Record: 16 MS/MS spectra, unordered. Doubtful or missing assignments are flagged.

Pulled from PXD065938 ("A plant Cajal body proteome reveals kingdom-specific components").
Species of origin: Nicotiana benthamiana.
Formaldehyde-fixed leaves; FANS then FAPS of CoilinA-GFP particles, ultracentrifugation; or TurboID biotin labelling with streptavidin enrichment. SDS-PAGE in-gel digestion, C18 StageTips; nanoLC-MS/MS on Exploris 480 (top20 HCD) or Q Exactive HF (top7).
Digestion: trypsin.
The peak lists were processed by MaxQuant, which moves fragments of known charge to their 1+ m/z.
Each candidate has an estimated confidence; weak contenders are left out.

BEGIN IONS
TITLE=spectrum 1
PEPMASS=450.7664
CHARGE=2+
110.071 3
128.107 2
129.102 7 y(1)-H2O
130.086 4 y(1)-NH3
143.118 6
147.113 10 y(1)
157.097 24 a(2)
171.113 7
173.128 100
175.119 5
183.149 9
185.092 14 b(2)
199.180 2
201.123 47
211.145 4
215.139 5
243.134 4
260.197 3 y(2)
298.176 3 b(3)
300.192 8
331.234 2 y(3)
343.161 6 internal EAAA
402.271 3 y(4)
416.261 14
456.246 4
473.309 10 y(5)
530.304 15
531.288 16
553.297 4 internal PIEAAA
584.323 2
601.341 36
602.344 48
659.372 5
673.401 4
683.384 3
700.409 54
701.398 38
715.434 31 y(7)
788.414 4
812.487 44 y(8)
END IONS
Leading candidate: SPIEAAAIK picked at isotope +1
Confidence: 99%
Formula: C40H70N10O13
Cleavages seen: 8 of 8
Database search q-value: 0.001
Probable co-eluting peptide: SIVANGLAR (2+, m/z 450.77): y(1) = 175.119, b(2) = 201.123, b(3) = 300.192, y(4) = 416.261, y(5) = 530.304, y(6) = 601.341, y(7) = 700.409

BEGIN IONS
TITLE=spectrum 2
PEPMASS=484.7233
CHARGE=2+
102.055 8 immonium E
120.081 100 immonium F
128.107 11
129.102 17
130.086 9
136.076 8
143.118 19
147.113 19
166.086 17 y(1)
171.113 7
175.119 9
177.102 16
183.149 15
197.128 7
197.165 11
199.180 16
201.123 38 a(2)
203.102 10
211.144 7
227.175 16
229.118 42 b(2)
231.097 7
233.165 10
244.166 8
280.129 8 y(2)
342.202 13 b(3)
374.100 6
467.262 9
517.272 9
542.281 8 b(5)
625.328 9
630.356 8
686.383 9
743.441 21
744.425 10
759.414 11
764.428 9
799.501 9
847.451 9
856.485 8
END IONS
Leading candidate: VQ[+0.9840]LAEM[+15.9949]NF
Confidence: 98%
Formula: C42H65N9O15S
Error: -0.0 ppm
Cleavages seen: 5 of 7
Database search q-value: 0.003

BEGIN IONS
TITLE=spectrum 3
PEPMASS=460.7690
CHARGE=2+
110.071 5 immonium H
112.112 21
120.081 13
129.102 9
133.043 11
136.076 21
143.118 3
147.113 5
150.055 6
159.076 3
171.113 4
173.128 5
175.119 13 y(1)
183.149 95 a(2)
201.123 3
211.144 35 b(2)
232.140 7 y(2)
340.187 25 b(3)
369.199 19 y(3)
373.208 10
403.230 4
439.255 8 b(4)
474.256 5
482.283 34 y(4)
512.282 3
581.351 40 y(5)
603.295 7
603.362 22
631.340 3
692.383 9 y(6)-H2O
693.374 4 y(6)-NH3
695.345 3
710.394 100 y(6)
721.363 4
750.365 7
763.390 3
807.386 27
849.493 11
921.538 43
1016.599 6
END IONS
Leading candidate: [+26.0157]-ALEVIHGR
Confidence: 45%

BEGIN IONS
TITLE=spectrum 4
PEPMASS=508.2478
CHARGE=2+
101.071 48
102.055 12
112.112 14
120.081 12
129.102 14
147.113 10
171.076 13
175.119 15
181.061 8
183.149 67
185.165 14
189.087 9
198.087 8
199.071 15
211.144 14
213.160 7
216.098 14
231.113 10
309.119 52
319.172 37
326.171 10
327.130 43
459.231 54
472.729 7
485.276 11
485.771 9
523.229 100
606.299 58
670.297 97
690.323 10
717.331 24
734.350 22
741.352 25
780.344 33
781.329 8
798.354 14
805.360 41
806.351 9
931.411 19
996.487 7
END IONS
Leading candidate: unknown

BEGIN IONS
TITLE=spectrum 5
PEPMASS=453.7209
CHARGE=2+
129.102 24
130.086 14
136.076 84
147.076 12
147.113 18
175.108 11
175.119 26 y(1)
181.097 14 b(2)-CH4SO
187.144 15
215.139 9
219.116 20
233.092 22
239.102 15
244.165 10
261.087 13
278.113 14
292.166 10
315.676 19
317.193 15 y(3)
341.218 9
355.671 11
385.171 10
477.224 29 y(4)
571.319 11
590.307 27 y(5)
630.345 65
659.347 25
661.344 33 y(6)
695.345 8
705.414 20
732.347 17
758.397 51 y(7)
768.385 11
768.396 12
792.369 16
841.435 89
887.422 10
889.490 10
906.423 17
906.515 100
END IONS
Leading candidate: M[+15.9949]PALC[+57.0215]AAR picked at isotope +1
Confidence: 99%
Formula: C36H64N12O11S2
Cleavages seen: 6 of 7
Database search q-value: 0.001

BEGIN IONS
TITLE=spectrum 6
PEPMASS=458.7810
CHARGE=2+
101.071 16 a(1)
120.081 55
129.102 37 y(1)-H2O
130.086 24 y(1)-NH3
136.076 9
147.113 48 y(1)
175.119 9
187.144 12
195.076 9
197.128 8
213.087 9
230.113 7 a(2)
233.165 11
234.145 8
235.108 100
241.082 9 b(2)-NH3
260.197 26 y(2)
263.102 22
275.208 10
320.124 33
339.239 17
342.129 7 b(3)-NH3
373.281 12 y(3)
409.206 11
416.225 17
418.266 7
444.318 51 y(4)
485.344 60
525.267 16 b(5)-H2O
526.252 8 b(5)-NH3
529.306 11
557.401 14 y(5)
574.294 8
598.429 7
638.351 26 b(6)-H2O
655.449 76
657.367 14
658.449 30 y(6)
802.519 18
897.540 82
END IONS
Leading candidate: QETIALLK picked at isotope +1
Confidence: 99%
Formula: C41H74N10O13
Cleavages seen: 6 of 7
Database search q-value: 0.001

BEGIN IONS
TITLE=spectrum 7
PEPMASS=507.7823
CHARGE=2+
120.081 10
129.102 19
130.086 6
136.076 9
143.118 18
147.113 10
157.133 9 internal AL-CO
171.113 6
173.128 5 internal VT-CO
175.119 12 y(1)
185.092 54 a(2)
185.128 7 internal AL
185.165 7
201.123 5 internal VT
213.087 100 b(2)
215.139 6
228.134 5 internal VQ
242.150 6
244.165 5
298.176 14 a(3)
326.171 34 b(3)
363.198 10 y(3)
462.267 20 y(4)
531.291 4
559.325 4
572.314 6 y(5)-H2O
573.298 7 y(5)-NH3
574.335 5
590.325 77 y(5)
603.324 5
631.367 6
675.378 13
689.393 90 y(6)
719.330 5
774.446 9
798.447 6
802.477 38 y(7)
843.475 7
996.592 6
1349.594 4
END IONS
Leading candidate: [+26.0157]-DALVQVTSR
Confidence: 85%
Error: -0.5 ppm
Cleavages seen: 6 of 8
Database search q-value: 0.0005

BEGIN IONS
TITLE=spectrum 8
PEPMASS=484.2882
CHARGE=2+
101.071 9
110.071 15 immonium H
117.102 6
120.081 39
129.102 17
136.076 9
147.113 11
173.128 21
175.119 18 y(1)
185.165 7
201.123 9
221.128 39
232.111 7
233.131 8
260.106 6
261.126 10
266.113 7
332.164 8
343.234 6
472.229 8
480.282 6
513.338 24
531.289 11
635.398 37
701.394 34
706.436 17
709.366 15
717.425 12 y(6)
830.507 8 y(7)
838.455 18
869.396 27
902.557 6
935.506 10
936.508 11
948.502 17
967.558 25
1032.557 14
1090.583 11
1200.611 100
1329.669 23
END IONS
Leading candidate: HLNITLTR
Confidence: 40%
Alternative assignments: M[+15.9949]LAPHLLR picked at isotope +1 (prob. 20%)

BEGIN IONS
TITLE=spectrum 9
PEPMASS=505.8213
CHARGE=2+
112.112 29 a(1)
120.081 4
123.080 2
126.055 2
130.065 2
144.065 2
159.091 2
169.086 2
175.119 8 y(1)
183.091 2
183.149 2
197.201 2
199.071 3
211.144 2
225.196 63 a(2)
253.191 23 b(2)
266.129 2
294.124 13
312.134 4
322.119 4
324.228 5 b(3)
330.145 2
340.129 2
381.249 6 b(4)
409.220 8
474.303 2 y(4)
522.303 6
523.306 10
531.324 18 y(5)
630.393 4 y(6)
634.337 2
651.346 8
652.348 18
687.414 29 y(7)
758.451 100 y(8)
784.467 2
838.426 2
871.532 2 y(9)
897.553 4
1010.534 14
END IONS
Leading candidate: [+26.0157]-LLAGVGSVLR
Confidence: 80%

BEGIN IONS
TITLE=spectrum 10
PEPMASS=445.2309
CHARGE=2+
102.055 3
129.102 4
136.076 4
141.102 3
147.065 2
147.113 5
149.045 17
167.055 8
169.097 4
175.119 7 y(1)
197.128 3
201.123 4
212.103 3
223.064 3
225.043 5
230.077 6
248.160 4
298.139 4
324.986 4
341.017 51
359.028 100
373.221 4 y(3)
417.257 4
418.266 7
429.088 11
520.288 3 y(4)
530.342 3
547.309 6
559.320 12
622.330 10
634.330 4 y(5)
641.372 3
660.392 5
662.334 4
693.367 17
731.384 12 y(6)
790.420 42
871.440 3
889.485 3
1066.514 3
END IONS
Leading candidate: ASPNFPTR
Confidence: 90%
Formula: C39H60N12O12
Error: +2.1 ppm
Cleavages seen: 5 of 7

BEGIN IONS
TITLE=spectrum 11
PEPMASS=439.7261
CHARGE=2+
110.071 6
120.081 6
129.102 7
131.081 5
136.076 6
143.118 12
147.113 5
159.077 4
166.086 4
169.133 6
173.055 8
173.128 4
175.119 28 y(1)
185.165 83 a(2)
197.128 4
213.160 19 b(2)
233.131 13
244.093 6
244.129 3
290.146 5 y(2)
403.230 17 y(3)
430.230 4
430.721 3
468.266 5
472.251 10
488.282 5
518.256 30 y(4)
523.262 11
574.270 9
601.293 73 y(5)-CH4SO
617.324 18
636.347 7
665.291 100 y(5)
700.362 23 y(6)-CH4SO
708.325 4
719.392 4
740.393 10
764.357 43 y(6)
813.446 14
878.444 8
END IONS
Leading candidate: LVM[+15.9949]DLDR picked at isotope +1
Confidence: 99%
Formula: C36H64N10O13S
Cleavages seen: 6 of 6
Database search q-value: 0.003

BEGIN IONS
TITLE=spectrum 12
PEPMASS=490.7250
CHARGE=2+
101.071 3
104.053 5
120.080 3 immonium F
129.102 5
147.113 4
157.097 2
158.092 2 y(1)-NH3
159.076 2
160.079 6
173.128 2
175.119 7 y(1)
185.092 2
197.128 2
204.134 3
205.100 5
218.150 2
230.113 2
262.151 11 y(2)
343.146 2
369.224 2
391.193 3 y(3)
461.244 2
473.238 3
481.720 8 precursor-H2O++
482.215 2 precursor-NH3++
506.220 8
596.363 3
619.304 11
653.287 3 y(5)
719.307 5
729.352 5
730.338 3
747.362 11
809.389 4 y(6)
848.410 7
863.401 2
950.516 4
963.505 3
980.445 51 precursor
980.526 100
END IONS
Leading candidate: [+42.0106]-ERDFESR
Confidence: 50%

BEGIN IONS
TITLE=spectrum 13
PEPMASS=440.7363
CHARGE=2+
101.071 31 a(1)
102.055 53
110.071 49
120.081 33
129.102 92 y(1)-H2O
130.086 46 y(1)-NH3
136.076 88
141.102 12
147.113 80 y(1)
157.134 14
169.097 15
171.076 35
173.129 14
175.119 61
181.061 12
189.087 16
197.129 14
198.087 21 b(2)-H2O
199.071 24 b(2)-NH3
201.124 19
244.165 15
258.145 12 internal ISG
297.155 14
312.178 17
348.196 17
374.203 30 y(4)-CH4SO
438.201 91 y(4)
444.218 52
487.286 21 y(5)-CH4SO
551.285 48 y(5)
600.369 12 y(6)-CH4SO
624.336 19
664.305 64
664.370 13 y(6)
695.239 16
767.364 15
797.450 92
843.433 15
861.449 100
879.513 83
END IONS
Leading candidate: QSIISGM[+15.9949]K picked at isotope +1
Confidence: 99%
Formula: C36H66N10O13S
Cleavages seen: 4 of 7
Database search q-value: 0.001

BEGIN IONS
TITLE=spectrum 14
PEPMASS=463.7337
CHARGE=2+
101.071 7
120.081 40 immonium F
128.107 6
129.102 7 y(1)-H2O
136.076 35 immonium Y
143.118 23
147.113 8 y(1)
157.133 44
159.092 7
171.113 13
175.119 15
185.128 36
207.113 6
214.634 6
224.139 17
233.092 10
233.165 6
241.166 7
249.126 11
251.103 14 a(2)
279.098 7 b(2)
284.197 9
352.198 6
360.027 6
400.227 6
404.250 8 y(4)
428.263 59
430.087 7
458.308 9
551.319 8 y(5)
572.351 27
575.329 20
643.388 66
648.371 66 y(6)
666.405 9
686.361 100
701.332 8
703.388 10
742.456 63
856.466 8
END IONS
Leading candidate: YDPFGLSK
Confidence: 75%

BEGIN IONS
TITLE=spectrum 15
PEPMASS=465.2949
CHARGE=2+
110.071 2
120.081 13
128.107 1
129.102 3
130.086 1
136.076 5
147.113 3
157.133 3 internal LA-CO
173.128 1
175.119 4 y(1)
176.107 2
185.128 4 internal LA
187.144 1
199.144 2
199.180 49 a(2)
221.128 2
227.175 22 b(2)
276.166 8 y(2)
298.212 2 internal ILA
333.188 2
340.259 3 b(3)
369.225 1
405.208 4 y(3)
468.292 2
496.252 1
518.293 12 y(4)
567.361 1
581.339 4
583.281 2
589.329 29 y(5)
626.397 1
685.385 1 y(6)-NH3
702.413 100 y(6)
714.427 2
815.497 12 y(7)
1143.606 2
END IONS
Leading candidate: IILALETR picked at isotope +1
Confidence: 99%
Formula: C42H77N11O12
Cleavages seen: 7 of 7
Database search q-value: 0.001

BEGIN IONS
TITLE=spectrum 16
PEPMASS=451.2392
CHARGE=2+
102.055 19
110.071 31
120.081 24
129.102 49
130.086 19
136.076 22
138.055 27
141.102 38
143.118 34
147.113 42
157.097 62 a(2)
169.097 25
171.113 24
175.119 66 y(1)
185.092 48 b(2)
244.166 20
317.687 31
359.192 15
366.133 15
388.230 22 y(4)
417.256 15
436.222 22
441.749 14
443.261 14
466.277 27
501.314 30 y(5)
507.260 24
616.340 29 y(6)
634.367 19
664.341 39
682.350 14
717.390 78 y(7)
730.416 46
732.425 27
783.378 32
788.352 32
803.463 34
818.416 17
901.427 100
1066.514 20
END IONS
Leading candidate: [+26.0157]-SATDLAAAR
Confidence: 50%